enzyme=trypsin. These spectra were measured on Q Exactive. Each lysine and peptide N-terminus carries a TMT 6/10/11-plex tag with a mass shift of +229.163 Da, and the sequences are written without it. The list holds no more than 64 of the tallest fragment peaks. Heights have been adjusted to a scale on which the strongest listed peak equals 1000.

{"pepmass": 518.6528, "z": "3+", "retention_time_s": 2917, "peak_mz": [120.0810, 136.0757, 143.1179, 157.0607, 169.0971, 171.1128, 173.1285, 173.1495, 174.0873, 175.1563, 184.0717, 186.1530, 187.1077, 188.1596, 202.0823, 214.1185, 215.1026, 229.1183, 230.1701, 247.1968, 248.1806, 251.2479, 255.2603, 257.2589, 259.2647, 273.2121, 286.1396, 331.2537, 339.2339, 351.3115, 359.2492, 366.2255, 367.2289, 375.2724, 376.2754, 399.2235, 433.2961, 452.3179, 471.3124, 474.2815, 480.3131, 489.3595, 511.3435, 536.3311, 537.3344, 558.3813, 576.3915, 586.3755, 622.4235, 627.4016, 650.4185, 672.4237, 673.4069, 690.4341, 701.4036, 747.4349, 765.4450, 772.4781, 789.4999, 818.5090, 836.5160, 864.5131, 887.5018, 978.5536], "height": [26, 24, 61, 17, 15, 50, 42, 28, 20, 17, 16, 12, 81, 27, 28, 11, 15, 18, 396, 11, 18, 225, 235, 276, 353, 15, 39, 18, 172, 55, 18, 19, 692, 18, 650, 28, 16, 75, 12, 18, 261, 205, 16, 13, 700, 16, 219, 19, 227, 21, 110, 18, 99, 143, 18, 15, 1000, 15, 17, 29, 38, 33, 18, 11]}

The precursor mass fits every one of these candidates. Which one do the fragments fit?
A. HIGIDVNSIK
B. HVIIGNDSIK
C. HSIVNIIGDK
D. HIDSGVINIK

A.

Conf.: 99%
What each peak is: 143.1179 (int(IG-CO)); 171.1128 (int(IG)); 174.0873 (int(NS-CO)); 184.0717 (int(NS-H2O)); 187.1077 (int(DV-CO)); 202.0823 (int(NS)); 214.1185 (int(VN)); 215.1026 (int(DV)); 229.1183 (int(ID)); 230.1701 (whole tag); 286.1396 (int(GID)); 339.2339 (a1); 359.2492 (y1-NH3); 367.2289 (b1); 376.2754 (y1); 399.2235 (int(IGID)); 452.3179 (a2); 480.3131 (b2); 489.3595 (y2); 537.3344 (b3); 558.3813 (y3-H2O); 576.3915 (y3); 622.4235 (a4); 650.4185 (b4); 672.4237 (y4-H2O); 673.4069 (y4-NH3); 690.4341 (y4); 747.4349 (b5-H2O); 765.4450 (b5); 772.4781 (y5-NH3); 789.4999 (y5); 836.5160 (a6); 864.5131 (b6); 887.5018 (y6-NH3); 978.5536 (b7)